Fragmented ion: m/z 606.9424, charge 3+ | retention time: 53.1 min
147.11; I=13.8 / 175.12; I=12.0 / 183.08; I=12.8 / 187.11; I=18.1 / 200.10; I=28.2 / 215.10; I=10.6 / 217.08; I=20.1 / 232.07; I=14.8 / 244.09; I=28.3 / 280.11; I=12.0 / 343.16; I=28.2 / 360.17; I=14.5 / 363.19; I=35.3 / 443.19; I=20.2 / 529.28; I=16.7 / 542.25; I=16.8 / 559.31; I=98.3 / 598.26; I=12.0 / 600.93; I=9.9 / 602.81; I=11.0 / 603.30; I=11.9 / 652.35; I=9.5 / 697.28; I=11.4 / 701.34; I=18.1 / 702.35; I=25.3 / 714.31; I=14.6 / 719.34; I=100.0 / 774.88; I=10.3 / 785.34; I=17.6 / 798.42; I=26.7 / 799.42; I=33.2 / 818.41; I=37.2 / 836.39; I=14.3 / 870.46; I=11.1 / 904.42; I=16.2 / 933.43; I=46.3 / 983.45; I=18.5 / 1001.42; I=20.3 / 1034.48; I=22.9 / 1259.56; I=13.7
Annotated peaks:
y1	147.11
b2-NH3	183.08
internal-VS	187.11
b2	200.10
internal-VD	215.10
internal-TD	217.08
internal-NE	244.09
internal-NEV	343.16
y6++	360.17
y3	363.19
b4	443.19
b5	542.25
y5	559.31
p-H2O+++	600.93
b7-NH3	697.28
b7	714.31
y6	719.34
b8	785.34
y7	818.41
y8	933.43
b10	1001.42
y9	1034.48
y12-H2O	1259.56
Best candidate: AQNEVDGATDVC[+57.0215]PVSEK (near certain)
Calculated mass: 1817.8102 Da
Mass error: -2.6 ppm
Matched intensity: 70%
Cleavages seen: 11 of 16
Measured neutral mass: 1817.805 Da
Stretches of unproven order: A1-Q2, N3-E4, D6-G7, P13-V14, S15-E16

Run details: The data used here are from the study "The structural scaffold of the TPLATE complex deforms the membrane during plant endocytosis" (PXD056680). The specimen is from Arabidopsis thaliana. Proteolysis was carried out with trypsin.